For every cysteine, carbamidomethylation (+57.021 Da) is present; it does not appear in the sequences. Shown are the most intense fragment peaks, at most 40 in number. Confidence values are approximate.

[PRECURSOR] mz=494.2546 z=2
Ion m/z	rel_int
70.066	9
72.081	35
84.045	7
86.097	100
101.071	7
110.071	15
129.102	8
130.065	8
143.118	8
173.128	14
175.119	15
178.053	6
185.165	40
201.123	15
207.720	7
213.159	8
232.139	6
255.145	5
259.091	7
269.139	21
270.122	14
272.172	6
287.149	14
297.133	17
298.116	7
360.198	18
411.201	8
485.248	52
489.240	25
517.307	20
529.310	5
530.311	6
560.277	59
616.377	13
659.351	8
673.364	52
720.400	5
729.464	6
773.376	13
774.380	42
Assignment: QWLAEQGR
Estimated probability: 0.99
Chemical formula: C43H66N14O13
Theoretical neutral mass: 986.4934 Da
Precursor error: +1.3 ppm
Intensity explained: 53%
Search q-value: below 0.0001
From protein: N5,N10-methylenetetrahydromethanopterin reductase-related protein (RAM_12710, A0A9R0NUW0)
Taxon: Amycolatopsis mediterranei
Observed mass: 986.495 Da
Stretches of unproven order: Q1-W2
Matched peaks:
E-H2O immonium	84.045
L/I immonium	86.097
a_1	101.071
y_1	175.119
y_2	232.139
a_2	287.149
b_2-H2O	297.133
b_2-NH3	298.116
y_3	360.198
b_3-NH3	411.201
parent-H2O 2+	485.248
y_4	489.240
y_5	560.277
y_6	673.364

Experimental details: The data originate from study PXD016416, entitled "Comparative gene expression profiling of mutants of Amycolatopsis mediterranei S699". Organism of origin: Amycolatopsis mediterranei S699. The sample: material: cells. The digestion used trypsin. MS used: Q Exactive.